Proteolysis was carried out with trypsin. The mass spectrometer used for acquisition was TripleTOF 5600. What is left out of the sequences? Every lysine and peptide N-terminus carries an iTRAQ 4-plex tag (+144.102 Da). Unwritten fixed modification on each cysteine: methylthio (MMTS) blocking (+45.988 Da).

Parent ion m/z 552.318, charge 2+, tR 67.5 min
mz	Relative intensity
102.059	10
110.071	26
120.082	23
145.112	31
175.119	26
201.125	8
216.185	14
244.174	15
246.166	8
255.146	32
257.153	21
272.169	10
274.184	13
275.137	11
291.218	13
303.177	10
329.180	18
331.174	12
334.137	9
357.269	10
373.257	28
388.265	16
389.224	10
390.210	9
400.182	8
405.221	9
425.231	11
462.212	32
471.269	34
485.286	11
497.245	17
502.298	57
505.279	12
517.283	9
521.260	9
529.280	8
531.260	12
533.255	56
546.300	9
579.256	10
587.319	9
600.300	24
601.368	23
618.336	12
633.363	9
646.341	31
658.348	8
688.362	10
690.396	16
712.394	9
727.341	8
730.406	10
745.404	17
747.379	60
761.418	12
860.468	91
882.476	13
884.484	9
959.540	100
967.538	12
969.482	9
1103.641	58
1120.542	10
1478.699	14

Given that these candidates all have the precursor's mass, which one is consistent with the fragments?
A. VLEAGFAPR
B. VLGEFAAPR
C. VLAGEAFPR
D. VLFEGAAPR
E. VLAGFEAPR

Answer: D, VLFEGAAPR.

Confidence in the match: almost certain, 99%
Marked peaks:
- 175.119: y1
- 272.169: y2
- 471.269: y5
- 600.300: y6
- 747.379: y7
- 860.468: y8
- 244.174: b1
- 357.269: b2
- 633.363: b4
- 690.396: b5
- 761.418: b6
- 255.146: y2-NH3
- 216.185: a1
- 120.082: immonium F